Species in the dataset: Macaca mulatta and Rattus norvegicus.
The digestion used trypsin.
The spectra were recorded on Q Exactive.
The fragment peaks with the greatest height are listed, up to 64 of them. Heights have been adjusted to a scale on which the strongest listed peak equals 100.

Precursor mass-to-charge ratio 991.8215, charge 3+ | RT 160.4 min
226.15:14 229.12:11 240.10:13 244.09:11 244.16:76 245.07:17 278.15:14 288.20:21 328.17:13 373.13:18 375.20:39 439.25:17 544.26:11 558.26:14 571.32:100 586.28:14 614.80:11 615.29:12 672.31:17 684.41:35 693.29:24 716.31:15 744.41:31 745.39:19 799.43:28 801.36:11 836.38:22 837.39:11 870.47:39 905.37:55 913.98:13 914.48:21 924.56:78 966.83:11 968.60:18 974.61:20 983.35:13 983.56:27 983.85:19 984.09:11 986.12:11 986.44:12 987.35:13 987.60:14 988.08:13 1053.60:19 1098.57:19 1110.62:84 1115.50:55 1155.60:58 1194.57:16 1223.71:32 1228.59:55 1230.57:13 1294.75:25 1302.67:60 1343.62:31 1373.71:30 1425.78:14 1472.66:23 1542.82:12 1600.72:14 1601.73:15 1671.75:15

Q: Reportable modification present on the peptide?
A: Modified: yes (deamidation on N1).

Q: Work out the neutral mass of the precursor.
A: The calculation (m/z − 1.00728) × 3 returns 2972.443 Da.

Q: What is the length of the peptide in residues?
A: 29 amino acid residues.

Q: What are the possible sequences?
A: N[Deamidated]GAAGPHSPDPLLDEQAFGDLADLPVMPK (confidence 0.95)

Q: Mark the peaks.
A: 571.32 y5 | 244.16 y2 | 1302.67 y12 | 1155.60 y11 | 905.37 b10 | 1228.59 b13 | 1115.50 b12 | 870.47 y8 | 375.20 y3 | 684.41 y6 | 1343.62 b14 | 1373.71 y13 | 799.43 y7 | 983.56 y9 | 693.29 b8 | 1472.66 b15 | 836.38 b17²⁺ | 1098.57 y10 | 373.13 internal-DEQ | 439.25 internal-DPLL | 672.31 b14²⁺ | 1671.75 b17 | 1601.73 b16+i | 558.26 b12²⁺ | 226.15 y2-H2O | 1600.72 b16 | 328.17 internal-PVM | 615.29 b13²⁺+i | 244.09 b3 | 614.80 b13²⁺ | 229.12 internal-LD

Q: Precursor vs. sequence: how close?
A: The expected m/z is 991.8148, making the error +6.7 ppm.

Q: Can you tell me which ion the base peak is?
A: The peak at m/z 571.32 is the ion y5, which here means the last 5 residues (PVMPK), charge 1+.

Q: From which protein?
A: CDC42 effector protein 4 (CDC42EP4, F7F354, Macaca mulatta), residues 167 to 195.

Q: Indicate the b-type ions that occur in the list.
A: b3, b8, b10, b12, b13, b14, b15, b16 and b17.